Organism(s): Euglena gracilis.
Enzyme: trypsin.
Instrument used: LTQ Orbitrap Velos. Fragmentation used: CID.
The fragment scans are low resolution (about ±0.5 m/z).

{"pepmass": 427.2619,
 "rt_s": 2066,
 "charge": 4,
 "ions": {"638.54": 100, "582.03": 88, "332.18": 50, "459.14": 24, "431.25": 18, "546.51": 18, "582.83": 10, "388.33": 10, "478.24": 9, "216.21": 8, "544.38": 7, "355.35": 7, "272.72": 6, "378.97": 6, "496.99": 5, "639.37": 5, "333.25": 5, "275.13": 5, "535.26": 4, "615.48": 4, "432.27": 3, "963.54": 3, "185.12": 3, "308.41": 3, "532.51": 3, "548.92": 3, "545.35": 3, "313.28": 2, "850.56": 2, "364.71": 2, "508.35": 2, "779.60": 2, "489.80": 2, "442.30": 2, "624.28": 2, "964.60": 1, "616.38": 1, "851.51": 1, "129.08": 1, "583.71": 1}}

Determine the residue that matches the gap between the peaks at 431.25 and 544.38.
The residue matching the gap of 113.13 is leucine or isoleucine (L/I), residue mass 113.08.

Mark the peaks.
638.54: b12 2+, 582.03: b11 2+, 332.18: y4, 459.14: b13 3+, 431.25: y5, 546.51: b10 2+, 388.33: b11 3+, 478.24: b14 3+, 216.21: y5 2+, 544.38: y6, 272.72: y6 2+, 275.13: y3, 615.48: y7, 432.27: y5 13C, 185.12: b2, 308.41: y7 2+, 545.35: y6 13C, 313.28: b3, 442.30: b4, 616.38: y7 13C

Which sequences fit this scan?
ALKEPEKPVVAIVGGAK
Certainty: 0.99

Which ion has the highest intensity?
At m/z 638.54: b12 2+, corresponding to the first 12 residues (ALKEPEKPVVAI), charge 2+.

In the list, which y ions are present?
y3, y4, y5, y6 and y7.

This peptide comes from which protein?
Phosphoglycerate kinase (PGKS, Q66PT2), residues 191 to 207.